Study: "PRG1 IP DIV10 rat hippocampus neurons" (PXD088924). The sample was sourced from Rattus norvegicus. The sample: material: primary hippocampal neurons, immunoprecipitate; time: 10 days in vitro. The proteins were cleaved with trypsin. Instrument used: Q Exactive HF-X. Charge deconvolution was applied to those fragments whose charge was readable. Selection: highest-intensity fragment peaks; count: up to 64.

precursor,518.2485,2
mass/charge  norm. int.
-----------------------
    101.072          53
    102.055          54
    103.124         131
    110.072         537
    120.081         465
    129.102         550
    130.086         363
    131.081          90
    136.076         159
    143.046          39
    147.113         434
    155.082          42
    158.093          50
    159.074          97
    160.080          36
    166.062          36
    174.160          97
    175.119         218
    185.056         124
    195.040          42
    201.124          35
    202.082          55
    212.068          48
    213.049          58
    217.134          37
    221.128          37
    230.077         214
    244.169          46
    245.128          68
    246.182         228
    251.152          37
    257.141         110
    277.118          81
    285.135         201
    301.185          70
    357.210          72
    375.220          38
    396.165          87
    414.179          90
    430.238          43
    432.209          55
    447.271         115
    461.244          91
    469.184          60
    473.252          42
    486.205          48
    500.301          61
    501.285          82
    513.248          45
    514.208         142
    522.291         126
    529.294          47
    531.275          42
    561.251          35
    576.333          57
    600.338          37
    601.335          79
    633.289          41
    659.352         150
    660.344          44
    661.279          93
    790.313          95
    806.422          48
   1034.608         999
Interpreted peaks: 147.113: y1 +K, 246.182: y2 +V, 375.220: y3 +E, 522.291: y4 +F, 659.352: y5 +H, 806.422: y6 +F, 230.077: b2 +DN, 514.208: b4 +FH, 661.279: b5 +F, 790.313: b6 +E, 129.102: y1-H2O, 130.086: y1-NH3, 357.210: y3-H2O, 212.068: b2-H2O, 213.049: b2-NH3, 202.082: a2, 257.141: int FH-CO, 277.118: int FE, 285.135: int FH, 396.165: int HFE-H2O, 414.179: int HFE, 513.248: int HFEV, 102.055: imm. E, 110.072: imm. H, 120.081: imm. F
Best candidate: DNFHFEVK [99%]
Mods: none; Calculated monoisotopic mass: 1034.4821 Da; Precursor error: +0.3 ppm; Explained intensity: 55%; Cleavages seen: 6 of 7; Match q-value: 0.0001; Species: Rattus norvegicus